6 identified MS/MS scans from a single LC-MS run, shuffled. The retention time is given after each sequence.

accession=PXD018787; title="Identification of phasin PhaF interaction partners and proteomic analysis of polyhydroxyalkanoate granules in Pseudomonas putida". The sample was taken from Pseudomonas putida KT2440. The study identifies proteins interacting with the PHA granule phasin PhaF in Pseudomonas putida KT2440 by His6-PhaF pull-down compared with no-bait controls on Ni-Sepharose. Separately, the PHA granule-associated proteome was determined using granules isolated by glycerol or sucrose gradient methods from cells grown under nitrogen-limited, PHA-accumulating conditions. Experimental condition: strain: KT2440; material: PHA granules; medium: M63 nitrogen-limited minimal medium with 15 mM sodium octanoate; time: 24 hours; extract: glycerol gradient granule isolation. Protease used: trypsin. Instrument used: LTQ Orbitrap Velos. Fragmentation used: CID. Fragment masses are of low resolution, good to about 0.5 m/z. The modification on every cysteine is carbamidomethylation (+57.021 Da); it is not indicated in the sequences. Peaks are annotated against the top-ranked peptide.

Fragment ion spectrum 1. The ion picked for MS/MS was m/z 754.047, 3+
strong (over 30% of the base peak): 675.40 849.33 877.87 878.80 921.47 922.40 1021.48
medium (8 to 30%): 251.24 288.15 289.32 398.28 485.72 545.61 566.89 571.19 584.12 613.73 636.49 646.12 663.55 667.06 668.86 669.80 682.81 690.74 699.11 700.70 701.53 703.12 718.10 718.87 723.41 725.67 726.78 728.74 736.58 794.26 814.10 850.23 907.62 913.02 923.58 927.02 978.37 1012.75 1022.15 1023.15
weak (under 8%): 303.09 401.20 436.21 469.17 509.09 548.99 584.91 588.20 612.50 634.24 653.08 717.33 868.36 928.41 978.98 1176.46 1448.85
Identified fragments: 509.09 (y4+); 723.41 (y6+ +TL); 675.40 (y12++); 814.10 (y14++ +YN); 849.33 (y15++ +A); 566.89 (y15+++); 877.87 (y16++ +G); 921.47 (y17++ +S); 978.37 (y18++ +L); 1021.48 (y19++ +S); 634.24 (b7+); 1012.75 (y19-H2O++); 288.15 (b3-H2O+); 401.20 (b4-H2O+); 636.49 (b13-H2O++)
Peptide call: AFSLSGAYNIGAHTFTLAYQK 99%
RT (min): 67.5

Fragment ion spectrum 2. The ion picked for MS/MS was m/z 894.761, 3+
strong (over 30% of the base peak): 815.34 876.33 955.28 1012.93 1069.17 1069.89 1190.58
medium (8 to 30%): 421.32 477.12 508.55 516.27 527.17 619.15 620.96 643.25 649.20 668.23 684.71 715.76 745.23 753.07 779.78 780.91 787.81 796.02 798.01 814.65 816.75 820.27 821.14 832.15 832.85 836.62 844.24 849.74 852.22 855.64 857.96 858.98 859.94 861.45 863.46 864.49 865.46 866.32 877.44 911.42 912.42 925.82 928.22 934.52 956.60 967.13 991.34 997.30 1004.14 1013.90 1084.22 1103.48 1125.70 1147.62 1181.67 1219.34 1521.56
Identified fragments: 643.25 (y6+); 815.34 (y8+ +GD); 508.55 (y10++ +SI); 715.76 (y13++ +HNY); 955.28 (y17++); 1012.93 (y18++ +D); 1069.17 (y19++ +L); 1190.58 (y21++ +EL); 844.24 (b9+); 991.34 (b10+ +F); 753.07 (b14++); 934.52 (b17++ +YSI); 527.17 (b6-H2O+)
Peptide call: SSGAELLDAFVYHNYSIGDQPGSVR 99%
RT (min): 70.6

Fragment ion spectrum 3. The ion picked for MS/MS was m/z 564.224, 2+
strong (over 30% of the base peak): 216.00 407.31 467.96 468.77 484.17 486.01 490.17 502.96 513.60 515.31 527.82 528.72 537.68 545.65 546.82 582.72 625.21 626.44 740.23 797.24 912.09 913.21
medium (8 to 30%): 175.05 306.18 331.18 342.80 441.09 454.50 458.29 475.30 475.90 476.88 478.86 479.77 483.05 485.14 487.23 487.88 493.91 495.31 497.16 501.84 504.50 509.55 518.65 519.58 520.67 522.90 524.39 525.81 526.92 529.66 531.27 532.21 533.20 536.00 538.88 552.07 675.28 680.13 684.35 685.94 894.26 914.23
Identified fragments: 175.05 (y1+ +R); 306.18 (y2+ +M); 407.31 (y3+ +T); 625.21 (y5+ +AM(ox)); 740.23 (y6+ +D); 797.24 (y7+ +G); 912.09 (y8+ +D); 513.60 (y9++ +N); 216.00 (b2+ +TN); 331.18 (b3+ +D); 502.96 (b5+ +GD); 894.26 (y8-H2O+); 913.21 (y8+ isotope)
Peptide call: TNDGDAM(ox)TMR 98%
RT (min): 20.7

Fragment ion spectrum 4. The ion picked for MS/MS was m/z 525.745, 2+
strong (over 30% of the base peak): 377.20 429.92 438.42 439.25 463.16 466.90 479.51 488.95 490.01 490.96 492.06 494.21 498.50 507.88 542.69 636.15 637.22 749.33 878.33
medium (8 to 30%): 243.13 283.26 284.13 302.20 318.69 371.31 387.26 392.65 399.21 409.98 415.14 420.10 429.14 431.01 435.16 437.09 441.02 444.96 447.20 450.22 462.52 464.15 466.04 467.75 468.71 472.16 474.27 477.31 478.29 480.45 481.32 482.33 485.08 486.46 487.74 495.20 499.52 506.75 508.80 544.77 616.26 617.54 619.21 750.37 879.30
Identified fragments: 377.20 (y3+ +SDR); 636.15 (y5+ +QM); 318.69 (y5++); 749.33 (y6+ +I); 878.33 (y7+ +E); 302.20 (b3+ +ATE); 415.14 (b4+ +I); 619.21 (y5-NH3+); 284.13 (b3-H2O+); 637.22 (y5+ isotope); 750.37 (y6+ isotope); 879.30 (y7+ isotope)
Peptide call: ATEIQMSDR 99%
RT (min): 30.1

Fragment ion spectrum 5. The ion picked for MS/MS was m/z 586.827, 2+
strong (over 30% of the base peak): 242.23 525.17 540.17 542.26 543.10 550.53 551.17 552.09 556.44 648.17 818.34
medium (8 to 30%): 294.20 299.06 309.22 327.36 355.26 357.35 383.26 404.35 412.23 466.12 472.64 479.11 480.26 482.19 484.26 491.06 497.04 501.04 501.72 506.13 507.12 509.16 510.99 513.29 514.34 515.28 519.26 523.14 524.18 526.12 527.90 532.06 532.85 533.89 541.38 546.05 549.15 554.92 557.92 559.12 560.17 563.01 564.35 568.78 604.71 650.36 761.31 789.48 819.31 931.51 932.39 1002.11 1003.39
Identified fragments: 404.35 (y4+); 519.26 (y5+ +D); 648.17 (y6+ +E); 761.31 (y7+ +I); 818.34 (y8+ +G); 931.51 (y9+ +L); 501.72 (y10++ +A); 551.17 (y11++ +V); 242.23 (b3+ +AVA); 355.26 (b4+ +L); 412.23 (b5+ +G); 525.17 (b6+ +I); 819.31 (y8+ isotope)
Peptide call: AVALGIEDAVSK 99%
RT (min): 47.6

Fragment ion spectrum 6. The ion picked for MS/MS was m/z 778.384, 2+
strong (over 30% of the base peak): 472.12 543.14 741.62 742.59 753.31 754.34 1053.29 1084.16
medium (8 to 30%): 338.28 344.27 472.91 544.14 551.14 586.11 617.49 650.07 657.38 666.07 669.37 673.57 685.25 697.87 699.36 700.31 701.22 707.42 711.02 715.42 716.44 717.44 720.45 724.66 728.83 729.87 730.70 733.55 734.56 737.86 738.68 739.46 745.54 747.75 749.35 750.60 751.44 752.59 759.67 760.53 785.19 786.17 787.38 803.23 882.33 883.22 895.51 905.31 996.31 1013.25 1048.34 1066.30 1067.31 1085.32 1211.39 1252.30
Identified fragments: 472.12 (y4+); 543.14 (y5+ +A); 753.31 (y7+ +PI); 882.33 (y8+ +E); 1053.29 (y10+ +GN); 1211.39 (y12+ +SA); 803.23 (b9+); 1013.25 (b11+ +PI); 785.19 (b9-H2O+); 883.22 (b10-NH3+); 1066.30 (b12-H2O+); 996.31 (y9+ or b11-NH3+); 544.14 (y5+ isotope); 754.34 (y7+ isotope)
Peptide call: ISGSSAGNEPIAPEAR 99%
RT (min): 34.2